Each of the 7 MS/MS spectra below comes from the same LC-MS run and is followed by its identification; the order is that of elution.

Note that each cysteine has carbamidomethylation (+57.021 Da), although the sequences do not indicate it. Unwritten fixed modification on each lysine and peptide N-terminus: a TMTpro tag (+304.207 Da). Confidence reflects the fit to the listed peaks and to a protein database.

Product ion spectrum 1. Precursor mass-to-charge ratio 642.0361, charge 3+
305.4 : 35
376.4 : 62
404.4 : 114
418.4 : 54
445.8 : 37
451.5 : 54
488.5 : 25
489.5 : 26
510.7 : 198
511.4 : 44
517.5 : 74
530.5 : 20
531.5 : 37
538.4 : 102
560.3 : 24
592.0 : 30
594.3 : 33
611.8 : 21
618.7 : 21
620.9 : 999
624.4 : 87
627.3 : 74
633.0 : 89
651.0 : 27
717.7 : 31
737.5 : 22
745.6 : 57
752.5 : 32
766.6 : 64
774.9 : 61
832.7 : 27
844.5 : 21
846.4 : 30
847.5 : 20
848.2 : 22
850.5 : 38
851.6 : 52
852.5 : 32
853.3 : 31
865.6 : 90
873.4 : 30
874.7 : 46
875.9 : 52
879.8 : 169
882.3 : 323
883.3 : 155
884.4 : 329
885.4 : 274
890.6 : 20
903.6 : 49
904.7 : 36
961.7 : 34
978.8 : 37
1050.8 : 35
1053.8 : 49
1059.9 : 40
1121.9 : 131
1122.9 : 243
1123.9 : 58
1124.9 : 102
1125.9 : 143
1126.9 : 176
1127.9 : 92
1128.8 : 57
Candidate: GM(ox)DLQPGNALKR
ID confidence: 90%
Chemical formula: C70[13C]14H144N20[15N]4O24S; Cleavages seen: 4 of 11; Species: Homo sapiens
Assignments: 510.7 b7^2+, 865.6 b5, 624.4 b3, 737.5 b4, 530.5 y7^2+

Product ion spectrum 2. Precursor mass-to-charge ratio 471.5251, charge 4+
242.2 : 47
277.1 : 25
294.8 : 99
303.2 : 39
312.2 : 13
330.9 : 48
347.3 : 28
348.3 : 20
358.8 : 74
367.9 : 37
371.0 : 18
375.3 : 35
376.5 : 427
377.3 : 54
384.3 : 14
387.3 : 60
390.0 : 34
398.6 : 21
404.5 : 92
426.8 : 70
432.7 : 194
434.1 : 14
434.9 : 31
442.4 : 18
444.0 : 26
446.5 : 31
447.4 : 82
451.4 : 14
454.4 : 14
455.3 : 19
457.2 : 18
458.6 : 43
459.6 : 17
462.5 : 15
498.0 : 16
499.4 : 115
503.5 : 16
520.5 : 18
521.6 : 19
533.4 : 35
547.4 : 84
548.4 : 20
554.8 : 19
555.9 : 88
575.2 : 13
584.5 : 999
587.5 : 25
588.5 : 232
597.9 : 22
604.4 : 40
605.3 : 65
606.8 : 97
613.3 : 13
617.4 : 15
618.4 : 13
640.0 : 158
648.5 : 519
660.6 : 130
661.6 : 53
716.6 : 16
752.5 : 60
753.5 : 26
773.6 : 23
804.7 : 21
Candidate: AVIQGLETLRGEHR
ID confidence: 99%
Chemical formula: C75[13C]7H140N24[15N]2O24; Cleavages seen: 4 of 13; Species: Homo sapiens
Assignments: 584.5 y10^2+, 648.5 y11^2+, 376.5 b1, 588.5 b3, 432.7 y11^3+, 499.4 y8^2+ or b7-18^2+, 294.8 b3^2+, 606.8 b9-18^2+ or b9-17^2+, 555.9 y9^2+, 447.4 a2, 377.3 b1 iso1, 773.6 b5

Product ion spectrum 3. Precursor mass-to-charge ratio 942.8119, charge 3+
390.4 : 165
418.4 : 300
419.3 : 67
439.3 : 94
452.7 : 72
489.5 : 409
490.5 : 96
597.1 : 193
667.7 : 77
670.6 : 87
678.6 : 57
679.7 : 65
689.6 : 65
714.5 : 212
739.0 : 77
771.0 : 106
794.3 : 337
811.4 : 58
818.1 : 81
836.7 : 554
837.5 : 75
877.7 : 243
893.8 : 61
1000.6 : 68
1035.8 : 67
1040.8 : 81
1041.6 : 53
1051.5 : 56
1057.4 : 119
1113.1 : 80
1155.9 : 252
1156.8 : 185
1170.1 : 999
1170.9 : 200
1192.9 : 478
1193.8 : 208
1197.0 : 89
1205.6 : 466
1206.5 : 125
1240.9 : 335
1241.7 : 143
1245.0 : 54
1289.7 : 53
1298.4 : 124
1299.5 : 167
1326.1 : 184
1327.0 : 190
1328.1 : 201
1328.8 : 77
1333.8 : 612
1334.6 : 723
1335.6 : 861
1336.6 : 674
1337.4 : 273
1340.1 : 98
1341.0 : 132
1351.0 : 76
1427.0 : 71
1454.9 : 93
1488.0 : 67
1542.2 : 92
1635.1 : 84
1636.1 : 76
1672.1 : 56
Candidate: IAPQYYDMSNFPQCEAKR
ID confidence: 99%
Chemical formula: C113[13C]14H194N28[15N]4O36S2; Cleavages seen: 11 of 17; Species: Homo sapiens
Assignments: 836.7 y11^2+, 1192.9 y7, 489.5 b2, 418.4 b1, 1155.9 b7, 877.7 b5, 714.5 b4, 1193.8 y7 iso1, 597.1 y7^2+, 1327.0 b17^2+, 1156.8 b7 iso1, 390.4 a1, 1057.4 y14^2+, 771.0 y10^2+, 1340.1 y8, 490.5 b2 iso1, 670.6 y8^2+, 1635.1 b11, 818.1 b11^2+, 1040.8 b6, 1636.1 b11 iso1, 1488.0 b10, 419.3 b1 iso1, 678.6 y3, 1672.1 y11, 1041.6 b6 iso1

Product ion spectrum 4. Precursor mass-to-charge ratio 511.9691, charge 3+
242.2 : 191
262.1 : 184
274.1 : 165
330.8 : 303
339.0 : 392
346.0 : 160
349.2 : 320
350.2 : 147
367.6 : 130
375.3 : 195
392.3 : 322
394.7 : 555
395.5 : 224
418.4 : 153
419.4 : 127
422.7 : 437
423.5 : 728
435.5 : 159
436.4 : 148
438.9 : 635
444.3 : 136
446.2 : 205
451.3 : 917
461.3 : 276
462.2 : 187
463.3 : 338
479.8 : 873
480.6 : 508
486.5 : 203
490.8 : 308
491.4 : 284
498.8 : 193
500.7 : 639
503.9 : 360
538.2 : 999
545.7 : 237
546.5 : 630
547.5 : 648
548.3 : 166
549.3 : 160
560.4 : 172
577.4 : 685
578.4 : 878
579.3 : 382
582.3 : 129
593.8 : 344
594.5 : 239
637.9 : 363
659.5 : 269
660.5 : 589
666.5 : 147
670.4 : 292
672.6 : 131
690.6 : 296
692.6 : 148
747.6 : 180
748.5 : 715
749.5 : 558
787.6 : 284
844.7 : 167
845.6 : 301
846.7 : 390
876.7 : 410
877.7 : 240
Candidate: LQLQGLDLSSR
ID confidence: 99%
Chemical formula: C60[13C]7H117N17[15N]2O21; Cleavages seen: 8 of 10; Species: Homo sapiens
Assignments: 479.8 b6^2+, 577.4 y5, 546.5 b2, 422.7 b5^2+, 593.8 b8^2+, 349.2 y3, 690.6 y6, 787.6 b4, 659.5 b3, 262.1 y2, 747.6 y7, 844.7 b5, 346.0 y6^2+, 418.4 b1, 444.3 y4-18

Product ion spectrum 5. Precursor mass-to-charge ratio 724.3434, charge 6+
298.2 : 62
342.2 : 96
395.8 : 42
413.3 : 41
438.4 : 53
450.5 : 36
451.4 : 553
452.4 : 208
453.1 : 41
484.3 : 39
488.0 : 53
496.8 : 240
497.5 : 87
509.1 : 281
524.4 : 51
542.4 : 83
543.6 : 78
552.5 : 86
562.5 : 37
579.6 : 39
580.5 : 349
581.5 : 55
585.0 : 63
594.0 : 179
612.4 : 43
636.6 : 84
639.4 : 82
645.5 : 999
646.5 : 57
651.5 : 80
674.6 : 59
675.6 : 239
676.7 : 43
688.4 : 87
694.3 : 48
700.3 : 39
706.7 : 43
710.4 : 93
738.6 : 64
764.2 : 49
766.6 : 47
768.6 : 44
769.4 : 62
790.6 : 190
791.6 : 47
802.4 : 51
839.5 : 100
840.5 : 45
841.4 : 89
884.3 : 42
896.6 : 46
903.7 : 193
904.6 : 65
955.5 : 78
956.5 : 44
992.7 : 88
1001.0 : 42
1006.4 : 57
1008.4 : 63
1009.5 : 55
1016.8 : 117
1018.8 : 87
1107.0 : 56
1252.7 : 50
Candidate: QLEDILSTYCVDNNQGGPGEDGAQGEPAEPEDAEK
ID confidence: 90%
Chemical formula: C169[13C]14H284N44[15N]4O71S; Cleavages seen: 11 of 34; Species: Homo sapiens
Assignments: 645.5 y9^2+, 451.4 y1, 580.5 y2, 509.1 b6^2+, 675.6 b3, 452.4 y1 iso1, 903.7 b5, 790.6 b4, 1016.8 b6, 992.7 y6, 552.5 b7^2+ or y7-18^2+, 651.5 y3, 904.6 b5 iso1, 738.6 y11^2+, 581.5 y2 iso1, 766.6 y4, 791.6 b4 iso1, 676.7 b3 iso1, 562.5 y2-18

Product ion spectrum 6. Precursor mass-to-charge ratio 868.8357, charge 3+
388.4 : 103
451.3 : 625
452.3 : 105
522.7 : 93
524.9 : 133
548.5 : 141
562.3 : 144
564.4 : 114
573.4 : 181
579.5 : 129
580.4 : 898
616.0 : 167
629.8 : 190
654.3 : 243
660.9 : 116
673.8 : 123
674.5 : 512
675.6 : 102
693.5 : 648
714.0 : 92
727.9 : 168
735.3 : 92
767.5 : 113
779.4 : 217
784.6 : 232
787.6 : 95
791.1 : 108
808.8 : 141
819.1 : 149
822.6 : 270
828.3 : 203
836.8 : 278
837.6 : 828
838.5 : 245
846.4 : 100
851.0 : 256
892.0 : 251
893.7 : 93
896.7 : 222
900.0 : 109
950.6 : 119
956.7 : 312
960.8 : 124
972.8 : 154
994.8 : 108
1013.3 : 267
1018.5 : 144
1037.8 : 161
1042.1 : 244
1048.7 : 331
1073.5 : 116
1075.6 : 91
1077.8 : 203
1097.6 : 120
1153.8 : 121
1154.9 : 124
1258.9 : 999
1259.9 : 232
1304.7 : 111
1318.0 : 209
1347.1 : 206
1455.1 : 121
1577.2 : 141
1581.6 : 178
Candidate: QLQYPNPLPVLSGAELEK
ID confidence: 99%
Chemical formula: C107[13C]14H196N24[15N]4O34; Cleavages seen: 12 of 17; Species: Homo sapiens
Assignments: 1258.9 b8, 580.4 y2, 837.6 b4, 693.5 y3, 451.3 y1, 674.5 b3, 1048.7 b6, 956.7 b15^2+, 822.6 y4, 1013.3 b16^2+, 892.0 b14^2+, 838.5 b4 iso1, 784.6 b11^2+, 1259.9 b8 iso1, 779.4 y12^2+, 828.3 b12^2+, 1077.8 b17^2+ or y17-18^2+, 1037.8 y7, 819.1 b12-18^2+, 1455.1 b10, 950.6 y6, 452.3 y1 iso1, 675.6 b3 iso1, 893.7 y5

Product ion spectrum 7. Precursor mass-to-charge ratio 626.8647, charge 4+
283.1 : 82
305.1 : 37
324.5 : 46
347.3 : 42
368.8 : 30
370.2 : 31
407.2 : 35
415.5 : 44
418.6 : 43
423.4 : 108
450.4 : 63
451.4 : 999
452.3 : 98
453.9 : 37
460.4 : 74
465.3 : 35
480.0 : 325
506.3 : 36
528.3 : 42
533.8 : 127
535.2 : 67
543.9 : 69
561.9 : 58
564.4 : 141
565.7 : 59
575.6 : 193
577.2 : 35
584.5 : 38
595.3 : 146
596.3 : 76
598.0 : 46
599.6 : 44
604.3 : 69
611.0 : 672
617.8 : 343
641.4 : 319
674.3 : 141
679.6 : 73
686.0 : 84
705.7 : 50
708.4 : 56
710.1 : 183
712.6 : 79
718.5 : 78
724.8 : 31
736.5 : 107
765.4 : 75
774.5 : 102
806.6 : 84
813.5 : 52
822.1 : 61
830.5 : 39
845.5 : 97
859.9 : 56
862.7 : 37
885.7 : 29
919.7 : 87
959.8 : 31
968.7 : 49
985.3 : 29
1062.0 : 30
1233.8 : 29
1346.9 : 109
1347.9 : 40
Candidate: LANNQLQFLPPEVGDLK
ID confidence: 99%
Chemical formula: C102[13C]14H188N24[15N]4O32; Cleavages seen: 9 of 16; Species: Homo sapiens
Assignments: 451.4 y1, 617.8 b8^2+, 480.0 b6^2+, 575.6 a3, 710.1 y10^2+, 674.3 b9^2+, 564.4 y2, 1346.9 b9, 423.4 b5^2+, 736.5 y4, 452.3 y1 iso1, 845.5 b5, 283.1 y2^2+, 718.5 y4-18, 679.6 y3, 1347.9 b9 iso1, 830.5 y12^2+, 368.8 y4^2+, 1233.8 b8

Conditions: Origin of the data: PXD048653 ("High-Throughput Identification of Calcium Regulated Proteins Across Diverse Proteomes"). Sampled organism(s): Homo sapiens. Proteome integral solubility alteration (PISA) thermal stability assays were used to find proteins whose thermostability changes with calcium, across human cell lysate, yeast lysate and mouse mitochondria. In these runs, HEK293T lysates treated with EGTA, calcium, magnesium or calcium plus magnesium were heated over a 42-62 °C gradient, and the soluble fractions were TMTpro-multiplexed and fractionated. HEK293T lysate mixed with EGTA, CaCl2, MgCl2 or both, heated 42-62 °C, soluble fraction collected; reduced, alkylated, SP3 cleanup, LysC/trypsin digestion, TMTpro labelling, fractionation; Orbitrap Eclipse LC-MS/MS. Sample details: strain: HEK293T; material: cell lysate, soluble fraction after heating; treatment: thermal gradient 42-62 °C (PISA). The protein sample was treated with trypsin for digestion. The instrument was Orbitrap Eclipse, and the fragmentation method was CID. The fragment scans are low resolution (about ±0.5 m/z).